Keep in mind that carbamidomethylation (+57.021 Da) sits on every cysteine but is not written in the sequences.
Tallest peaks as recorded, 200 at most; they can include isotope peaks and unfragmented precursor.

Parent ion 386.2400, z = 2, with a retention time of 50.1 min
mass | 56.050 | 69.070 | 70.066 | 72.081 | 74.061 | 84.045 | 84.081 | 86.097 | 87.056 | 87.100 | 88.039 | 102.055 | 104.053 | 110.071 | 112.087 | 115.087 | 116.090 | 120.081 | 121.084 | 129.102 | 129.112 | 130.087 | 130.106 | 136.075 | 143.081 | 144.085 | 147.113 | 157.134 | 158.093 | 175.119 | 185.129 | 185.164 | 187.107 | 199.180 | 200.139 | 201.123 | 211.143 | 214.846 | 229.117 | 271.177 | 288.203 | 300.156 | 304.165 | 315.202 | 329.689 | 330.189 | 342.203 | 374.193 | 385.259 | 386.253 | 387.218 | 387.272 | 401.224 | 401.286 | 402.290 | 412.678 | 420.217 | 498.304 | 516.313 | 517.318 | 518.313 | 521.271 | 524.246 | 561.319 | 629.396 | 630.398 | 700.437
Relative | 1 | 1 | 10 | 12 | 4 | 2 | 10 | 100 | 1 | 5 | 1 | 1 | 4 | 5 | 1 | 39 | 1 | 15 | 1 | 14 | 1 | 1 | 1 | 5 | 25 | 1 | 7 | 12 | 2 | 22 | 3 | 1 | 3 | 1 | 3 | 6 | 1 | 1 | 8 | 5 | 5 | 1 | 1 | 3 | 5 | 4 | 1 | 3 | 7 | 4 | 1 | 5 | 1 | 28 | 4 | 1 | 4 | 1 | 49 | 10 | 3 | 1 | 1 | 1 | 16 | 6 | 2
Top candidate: AAIDILR (99%)
PTMs: none; Calculated mass: 770.4650 Da; Error: +0.5 ppm; Matched intensity: 71%; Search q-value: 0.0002; Protein: Glycerate kinase (100124224, A0A7M7GDC9); Position in protein: 276-282; Measured neutral mass: 770.465 Da; Order not fixed by the main ion series: none
Interpreted peaks:
86.10,L/I immonium
87.10,L/I immonium isotope
88.04,D immonium
112.09,R-17 immonium
115.09,a2
116.09,a2 isotope
129.11,R immonium
143.08,b2
144.09,b2 isotope
157.13,internal-AI-28
158.09,y1-17
175.12,y1
185.13,internal-AI
201.12,internal-ID-28
229.12,internal-ID
271.18,y2-17
288.20,y2
300.16,internal-AID
315.20,y5^2+
342.20,y6-17^2+
401.29,y3
402.29,y3 isotope
498.30,y4-18
516.31,y4
517.32,y4 isotope
629.40,y5
630.40,y5 isotope
700.44,y6

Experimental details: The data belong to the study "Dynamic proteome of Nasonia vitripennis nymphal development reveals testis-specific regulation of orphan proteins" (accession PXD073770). Organism of origin: Nasonia vitripennis. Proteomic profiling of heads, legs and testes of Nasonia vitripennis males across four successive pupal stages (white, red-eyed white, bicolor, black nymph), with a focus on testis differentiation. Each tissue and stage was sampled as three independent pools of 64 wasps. Proteolysis was carried out with trypsin. Recorded on Q Exactive HF.